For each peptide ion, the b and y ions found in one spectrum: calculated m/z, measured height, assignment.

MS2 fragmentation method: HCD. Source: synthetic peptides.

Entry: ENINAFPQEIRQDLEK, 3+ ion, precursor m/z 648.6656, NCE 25
147.113; 4% = y1
244.093; 18% = b2
357.177; 5% = b3
542.257; 3% = b5
579.809; 2% = y9++
628.336; 100% = y10++
689.325; 1% = b6
701.870; 48% = y11++
737.388; 30% = y12++
788.426; 4% = y6
794.410; 49% = y13++
850.952; 17% = y14++
901.510; 2% = y7
907.973; 2% = y15++
1030.553; 3% = y8
1255.664; 7% = y10

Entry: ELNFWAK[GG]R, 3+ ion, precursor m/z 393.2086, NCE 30
175.119; 27% = y1
243.134; 4% = b2
244.651; 10% = y3++
337.690; 7% = y4++
357.177; 6% = b3
411.224; 6% = y5++
417.257; 25% = y2
488.294; 100% = y3
674.373; 47% = y4
821.442; 10% = y5

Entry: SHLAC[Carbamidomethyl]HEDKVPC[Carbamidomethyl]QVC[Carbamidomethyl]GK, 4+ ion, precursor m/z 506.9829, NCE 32
147.113; 23% = y1
204.134; 17% = y2
225.098; 100% = b2
338.182; 18% = b3
353.658; 11% = b6++
364.165; 34% = y3
376.165; 4% = y6++
409.219; 11% = b4
418.179; 5% = b7++
424.691; 71% = y7++
425.536; 6% = b11+++
463.233; 32% = y4
474.225; 6% = y8++
475.693; 6% = b8++
478.880; 5% = b12+++
486.227; 13% = y12+++
521.566; 6% = b13+++
539.571; 19% = y13+++
539.740; 13% = b9++
554.589; 5% = b14+++
563.250; 18% = y14+++
569.250; 9% = b5
589.275; 21% = b10++
591.292; 24% = y5
595.786; 12% = y10++
600.945; 40% = y15+++
660.308; 17% = y11++
706.309; 6% = b6
728.837; 15% = y12++
751.323; 22% = y6
808.853; 7% = y13++
831.380; 6% = b14++
848.375; 76% = y7
947.444; 7% = y8

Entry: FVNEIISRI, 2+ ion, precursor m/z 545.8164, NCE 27
247.144; 27% = b2
288.203; 3% = y2
361.187; 11% = b3
375.235; 16% = y3
422.748; 3% = y7++
480.269; 2% = b8++
488.319; 43% = y4
490.230; 12% = b4
601.403; 34% = y5
603.314; 4% = b5
730.446; 19% = y6
844.489; 100% = y7
943.557; 7% = y8

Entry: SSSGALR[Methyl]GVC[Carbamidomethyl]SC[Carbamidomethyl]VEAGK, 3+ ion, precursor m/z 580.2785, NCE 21
175.071; 20% = b2
275.171; 1% = y3
390.162; 1% = b5
404.214; 1% = y4
415.230; 6% = b9++
455.691; 7% = y8++
495.245; 2% = b10++
503.282; 1% = y5
505.226; 1% = y9++
618.795; 5% = y11++
663.313; 1% = y6
675.337; 14% = y12++
710.855; 9% = y13++
739.366; 35% = y14++
750.345; 4% = y7
782.882; 100% = y15++
826.398; 8% = y16++
829.453; 3% = b9
910.376; 9% = y8

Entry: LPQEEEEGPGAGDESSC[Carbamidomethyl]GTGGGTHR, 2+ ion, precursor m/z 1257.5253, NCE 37
175.119; 100% = y1
211.144; 40% = b2
312.178; 38% = y2
339.203; 21% = b3
468.245; 48% = b4
470.247; 22% = y4
527.268; 27% = y5
584.290; 67% = y6
597.288; 41% = b5
685.338; 21% = y7
726.330; 32% = b6
742.359; 54% = y8
830.342; 21% = y18++
902.390; 25% = y9
989.422; 62% = y10
1076.454; 48% = y11
1205.496; 98% = y12
1320.523; 25% = y13
1377.545; 90% = y14
1505.603; 36% = y16
1602.656; 71% = y17
1659.678; 70% = y18
1788.720; 17% = y19

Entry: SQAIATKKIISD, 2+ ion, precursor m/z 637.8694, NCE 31
134.045; 2% = y1
216.098; 96% = b2
221.077; 25% = y2
287.135; 100% = b3
334.161; 9% = y3
400.219; 16% = b4
438.263; 4% = y8++
471.293; 5% = b9++
494.806; 11% = y9++
527.835; 21% = b10++
530.324; 30% = y10++
571.351; 7% = b11++
575.340; 9% = y5
594.353; 4% = y11++
703.435; 10% = y6
804.483; 19% = y7
828.494; 8% = b8
875.520; 47% = y8
941.578; 13% = b9
988.604; 17% = y9
1054.662; 8% = b10
1059.641; 26% = y10

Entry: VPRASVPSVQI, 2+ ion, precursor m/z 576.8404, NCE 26
132.102; 7% = y1
197.128; 4% = b2
260.160; 35% = y2
354.214; 5% = b7++
359.229; 6% = y3
397.730; 11% = b8++
424.267; 6% = b4
446.261; 5% = y4
447.264; 20% = b9++
511.299; 46% = b5
527.306; 2% = y10++
543.314; 30% = y5
610.367; 67% = b6
794.452; 46% = b8
893.520; 100% = b9
1021.579; 16% = b10

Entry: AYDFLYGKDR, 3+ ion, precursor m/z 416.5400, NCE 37
175.119; 45% = y1
235.108; 100% = b2
290.146; 8% = y2
319.666; 10% = y5++
350.135; 2% = b3
376.208; 4% = y6++
418.241; 6% = y3
475.262; 61% = y4
638.326; 86% = y5
751.410; 31% = y6
898.478; 6% = y7
1013.505; 4% = y8

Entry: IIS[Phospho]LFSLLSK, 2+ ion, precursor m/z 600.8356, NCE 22
147.113; 3% = y1
227.175; 50% = b2
234.145; 12% = y2
347.229; 8% = y3
394.174; 11% = b3
460.313; 4% = y4
507.258; 2% = b4
544.294; 23% = y9++
547.345; 18% = y5
654.326; 4% = b5
694.413; 31% = y6
807.497; 13% = y7
854.442; 1% = b7
967.526; 2% = b8
974.496; 100% = y8
1087.580; 8% = y9

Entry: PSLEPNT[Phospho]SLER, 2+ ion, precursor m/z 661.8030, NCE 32
175.119; 21% = y1
185.092; 53% = b2
298.176; 35% = b3
304.162; 7% = y2
427.219; 67% = b4
448.697; 32% = y7++
504.278; 32% = y4
896.387; 100% = y7
1138.514; 13% = y9
1225.546; 21% = y10

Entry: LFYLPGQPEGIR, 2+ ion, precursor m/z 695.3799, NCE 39
175.119; 11% = y1
261.160; 69% = b2
288.203; 1% = y2
345.224; 12% = y3
424.223; 13% = b3
427.230; 5% = y8++
571.320; 18% = y5
699.378; 2% = y6
756.400; 10% = y7
853.453; 100% = y8
966.537; 10% = y9
1129.600; 12% = y10